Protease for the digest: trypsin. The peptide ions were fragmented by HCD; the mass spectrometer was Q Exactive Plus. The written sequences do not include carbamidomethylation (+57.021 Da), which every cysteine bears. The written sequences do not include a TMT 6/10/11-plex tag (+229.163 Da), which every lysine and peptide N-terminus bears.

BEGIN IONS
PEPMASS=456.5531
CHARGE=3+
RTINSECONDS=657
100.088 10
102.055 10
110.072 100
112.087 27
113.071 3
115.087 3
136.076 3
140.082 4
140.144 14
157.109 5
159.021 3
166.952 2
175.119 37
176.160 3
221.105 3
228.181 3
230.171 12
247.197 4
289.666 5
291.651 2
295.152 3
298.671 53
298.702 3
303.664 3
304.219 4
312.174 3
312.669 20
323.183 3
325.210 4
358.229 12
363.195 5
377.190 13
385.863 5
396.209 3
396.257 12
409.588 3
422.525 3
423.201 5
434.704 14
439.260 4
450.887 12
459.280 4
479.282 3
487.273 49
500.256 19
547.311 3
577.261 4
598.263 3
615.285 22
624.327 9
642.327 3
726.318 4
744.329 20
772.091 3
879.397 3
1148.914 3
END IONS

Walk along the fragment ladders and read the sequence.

At charge 3+, a precursor m/z of 456.5531 gives a neutral mass of 1366.637 Da.

The y series goes from the C-terminus, and its starting value is water plus a proton (19.018):
y1 175.119: +156.101 = R
y2 312.174: +137.055 = H
y4 500.256: +188.082 = perhaps S + T (order unknown)
y5 615.285: +115.029 = D
y6 744.329: +129.044 = E
Last y -> MH+ (whole peptide): 623.32 = residues not identified by this step

Reading from the N-terminal end, the b series starts at a proton (1.007):
b1 358.229: +357.222 = Q with the terminal +229.16
b2 487.273: +129.044 = E
b3 624.327: +137.054 = H

So far the sequence reads QEHED{188.082}HR, with masses in place of the unread parts.

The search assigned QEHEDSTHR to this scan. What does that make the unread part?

188.082 Da is ST, whose residues add up to 188.080.
Whole peptide: calculated 1366.643 Da, measured 1366.637.

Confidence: fairly confident, 90%
Peak annotations: [(110.072, "immonium H"), (487.273, "b2"), (175.119, "y1"), (112.087, "immonium R-NH3"), (615.285, "y5"), (744.329, "y6"), (312.669, "b3(2+)"), (500.256, "y4"), (434.704, "b5(2+)"), (377.190, "b4(2+)"), (230.171, "whole tag"), (358.229, "b1"), (102.055, "immonium E"), (624.327, "b3"), (157.109, "y1-H2O"), (726.318, "y6-H2O"), (459.280, "a2"), (598.263, "y5-NH3"), (303.664, "b3-H2O(2+)"), (312.174, "y2"), (295.152, "y2-NH3")]